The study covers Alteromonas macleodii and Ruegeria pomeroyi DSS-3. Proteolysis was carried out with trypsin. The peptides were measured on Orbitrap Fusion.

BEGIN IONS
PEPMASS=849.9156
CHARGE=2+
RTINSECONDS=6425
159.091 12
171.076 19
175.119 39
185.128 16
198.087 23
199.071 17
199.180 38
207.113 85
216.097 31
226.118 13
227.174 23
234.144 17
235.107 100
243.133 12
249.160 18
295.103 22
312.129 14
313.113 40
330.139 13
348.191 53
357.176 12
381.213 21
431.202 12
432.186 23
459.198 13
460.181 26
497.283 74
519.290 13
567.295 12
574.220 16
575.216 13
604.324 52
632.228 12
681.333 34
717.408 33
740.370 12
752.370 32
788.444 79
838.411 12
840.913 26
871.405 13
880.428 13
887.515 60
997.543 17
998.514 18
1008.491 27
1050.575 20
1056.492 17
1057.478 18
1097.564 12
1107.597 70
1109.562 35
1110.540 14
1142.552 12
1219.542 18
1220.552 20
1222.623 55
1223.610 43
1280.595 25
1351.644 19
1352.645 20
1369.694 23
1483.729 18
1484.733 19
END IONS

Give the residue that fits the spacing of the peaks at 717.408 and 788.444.
Subtraction gives 71.036, which matches the residue mass of alanine (A) (71.037).

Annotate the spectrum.
y1 = 175.119, int AL = 185.128, b2-H2O = 198.087, b2-NH3 = 199.071, b2 = 216.097, b3-H2O = 312.129, b3-NH3 = 313.113, b3 = 330.139, b4-H2O = 459.198, b4-NH3 = 460.181, b5-H2O = 574.220, y5 = 604.324, b6-NH3 = 632.228, y6 = 717.408, y7 = 788.444, precursor-H2O 2+ = 840.913, y8 = 887.515, y9 = 1050.575, y10 = 1107.597, y11 = 1222.623, y12 = 1369.694, y13 = 1483.729, y13 isotope = 1484.733

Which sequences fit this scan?
QSNFDGYVALGC(+57.02)VIR
Match probability: 99%
Probable second peptide in the scan: LENLEESQVALVYGQMNEPPGAR, 3+, precursor 848.75. Ions: b2 = 243.133, b3 = 357.176, y5 = 497.283, y7 = 740.370, y8 = 871.405, y10 = 1056.492